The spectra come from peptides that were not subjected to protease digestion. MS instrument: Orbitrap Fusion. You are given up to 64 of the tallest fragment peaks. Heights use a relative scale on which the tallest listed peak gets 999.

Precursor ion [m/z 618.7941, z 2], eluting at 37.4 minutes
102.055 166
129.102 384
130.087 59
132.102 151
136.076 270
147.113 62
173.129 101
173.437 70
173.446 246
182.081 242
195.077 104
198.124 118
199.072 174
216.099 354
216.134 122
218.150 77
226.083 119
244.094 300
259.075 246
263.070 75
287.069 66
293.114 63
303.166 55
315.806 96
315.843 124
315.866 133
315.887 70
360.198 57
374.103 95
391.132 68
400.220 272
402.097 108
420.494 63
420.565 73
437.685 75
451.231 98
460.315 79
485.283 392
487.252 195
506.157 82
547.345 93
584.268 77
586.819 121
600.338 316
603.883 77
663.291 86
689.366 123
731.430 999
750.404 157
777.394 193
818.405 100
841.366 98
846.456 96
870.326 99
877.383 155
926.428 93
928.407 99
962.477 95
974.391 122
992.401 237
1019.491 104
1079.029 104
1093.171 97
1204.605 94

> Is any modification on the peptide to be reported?
The answer is yes: oxidation on M3.

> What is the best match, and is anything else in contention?
* NEM(+15.99)DPSSKSLL 99%

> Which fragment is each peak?
y1 +L 132.10
y4 +KSL 460.32
y5 +S 547.35
y7 +PS 731.43
y8 +D 846.46
b2 +NE 244.09
b3 +M(+15.99) 391.13
b4 +D 506.16
b9 992.40
b2-H2O 226.08
b3-NH3 374.10
b8-CH4SO 841.37
b9-CH4SO 928.41
b9-H2O 974.39
a2 216.10
internal SSK 303.17
internal PSSK 400.22
internal PSSKS 487.25
internal PSSKSL 600.34
imm(E) 102.06